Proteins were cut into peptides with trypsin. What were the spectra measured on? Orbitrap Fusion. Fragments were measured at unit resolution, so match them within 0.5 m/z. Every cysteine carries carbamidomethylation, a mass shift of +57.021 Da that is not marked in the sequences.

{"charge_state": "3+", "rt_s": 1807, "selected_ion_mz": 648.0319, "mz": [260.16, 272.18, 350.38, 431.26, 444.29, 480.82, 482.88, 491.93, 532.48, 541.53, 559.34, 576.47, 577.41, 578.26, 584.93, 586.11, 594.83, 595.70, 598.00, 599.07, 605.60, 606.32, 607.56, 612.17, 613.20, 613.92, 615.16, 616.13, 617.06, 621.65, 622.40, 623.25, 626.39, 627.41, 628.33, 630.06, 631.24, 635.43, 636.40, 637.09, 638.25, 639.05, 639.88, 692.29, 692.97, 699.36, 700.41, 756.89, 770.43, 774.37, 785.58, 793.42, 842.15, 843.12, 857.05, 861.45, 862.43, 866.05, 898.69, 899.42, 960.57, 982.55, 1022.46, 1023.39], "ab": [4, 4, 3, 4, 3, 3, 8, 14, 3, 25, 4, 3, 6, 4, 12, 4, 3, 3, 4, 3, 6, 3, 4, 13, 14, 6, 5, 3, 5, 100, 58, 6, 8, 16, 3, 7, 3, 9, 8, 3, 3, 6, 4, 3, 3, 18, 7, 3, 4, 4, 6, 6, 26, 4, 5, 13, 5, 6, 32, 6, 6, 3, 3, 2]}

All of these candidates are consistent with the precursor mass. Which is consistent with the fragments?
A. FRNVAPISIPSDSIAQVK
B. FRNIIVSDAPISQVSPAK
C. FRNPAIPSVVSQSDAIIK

C fits best. Matches among the b and y ions: 2 for A, 3 for B and 20 for C.

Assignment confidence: almost certain, 99%
Peak labels:
y2	260.16
y4	444.29
y5	559.34
y7	774.37
y8	861.45
y9	960.57
y9^2+	480.82
y12^2+	622.40
b6	699.36
b9	982.55
b9^2+	491.93
b10^2+	541.53
b11^2+	584.93
b15^2+	785.58
b16^2+	842.15
b17^2+	898.69
b6 isotope	700.41
y8 isotope	862.43